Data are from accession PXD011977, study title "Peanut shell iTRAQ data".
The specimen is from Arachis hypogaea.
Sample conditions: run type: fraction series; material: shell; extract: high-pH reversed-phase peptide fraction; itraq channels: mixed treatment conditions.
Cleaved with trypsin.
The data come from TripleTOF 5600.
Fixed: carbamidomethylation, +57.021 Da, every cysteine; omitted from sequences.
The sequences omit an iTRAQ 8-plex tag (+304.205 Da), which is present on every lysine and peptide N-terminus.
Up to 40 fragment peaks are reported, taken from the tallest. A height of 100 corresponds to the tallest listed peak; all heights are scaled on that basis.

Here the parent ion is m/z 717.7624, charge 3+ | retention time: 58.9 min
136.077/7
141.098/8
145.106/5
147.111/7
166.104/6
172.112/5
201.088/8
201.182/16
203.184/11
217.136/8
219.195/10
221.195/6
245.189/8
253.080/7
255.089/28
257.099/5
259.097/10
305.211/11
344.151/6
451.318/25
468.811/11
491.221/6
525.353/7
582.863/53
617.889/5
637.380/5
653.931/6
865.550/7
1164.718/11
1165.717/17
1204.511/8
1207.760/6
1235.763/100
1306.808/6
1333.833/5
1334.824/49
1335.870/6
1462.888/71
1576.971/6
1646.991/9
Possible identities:
* KGAALN(deam)AVQIAEMLL (almost certain)
Elemental formula: C82[13C]14H167N23[15N]2O27S
Calculated mass: 2150.2594 Da
Intensity explained: 58%
Backbone bonds with an ion: 8 of 14
Neutral mass: 2150.265 Da
Order not shown by the fragments: K1-A4, I10-A11, E12-M13
Fragment ions:
136.077/7 <n/a>
141.098/8 <n/a>
145.106/5 <n/a>
147.111/7 <n/a>
166.104/6 <n/a>
172.112/5 <n/a>
201.088/8 <int(AE)>
201.182/16 <n/a>
203.184/11 <n/a>
217.136/8 <n/a>
219.195/10 <n/a>
221.195/6 <n/a>
245.189/8 <y2+>
253.080/7 <n/a>
255.089/28 <n/a>
257.099/5 <n/a>
259.097/10 <n/a>
305.211/11 <whole tag>
344.151/6 <n/a>
451.318/25 <n/a>
468.811/11 <b4++>
491.221/6 <n/a>
525.353/7 <b5++>
582.863/53 <b6++>
617.889/5 <n/a>
637.380/5 <n/a>
653.931/6 <n/a>
865.550/7 <n/a>
1164.718/11 <b6+>
1165.717/17 <n/a>
1204.511/8 <n/a>
1207.760/6 <a7+>
1235.763/100 <b7+>
1306.808/6 <n/a>
1333.833/5 <n/a>
1334.824/49 <b8+>
1335.870/6 <n/a>
1462.888/71 <b9+>
1576.971/6 <n/a>
1646.991/9 <b11+>